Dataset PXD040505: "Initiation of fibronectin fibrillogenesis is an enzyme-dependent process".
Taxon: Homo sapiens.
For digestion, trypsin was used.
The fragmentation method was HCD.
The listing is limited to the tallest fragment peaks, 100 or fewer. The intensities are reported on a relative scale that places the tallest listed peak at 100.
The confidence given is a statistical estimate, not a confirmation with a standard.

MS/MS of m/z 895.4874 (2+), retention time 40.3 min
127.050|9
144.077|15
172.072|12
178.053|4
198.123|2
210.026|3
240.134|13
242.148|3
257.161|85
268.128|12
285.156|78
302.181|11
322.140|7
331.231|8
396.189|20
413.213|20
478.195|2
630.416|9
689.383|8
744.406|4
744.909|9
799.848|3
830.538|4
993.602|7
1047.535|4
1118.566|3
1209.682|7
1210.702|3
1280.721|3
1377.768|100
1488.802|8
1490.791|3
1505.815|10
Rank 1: [Carbamidomethyl]-NLQPASEYTVSLVAIK
Confidence in the match: 70%
Labelled peaks:
m/z 144.077: a1
m/z 172.072: b1
m/z 242.148: LQ internal
m/z 257.161: a2
m/z 268.128: b2-NH3
m/z 285.156: b2
m/z 331.231: y3
m/z 396.189: b3-NH3
m/z 413.213: b3
m/z 630.416: y6
m/z 689.383: y13²⁺
m/z 744.406: y14-H2O²⁺
m/z 744.909: y14-NH3²⁺
m/z 830.538: y8
m/z 993.602: y9
m/z 1209.682: y11
m/z 1280.721: y12
m/z 1377.768: y13
m/z 1488.802: y14-NH3
m/z 1505.815: y14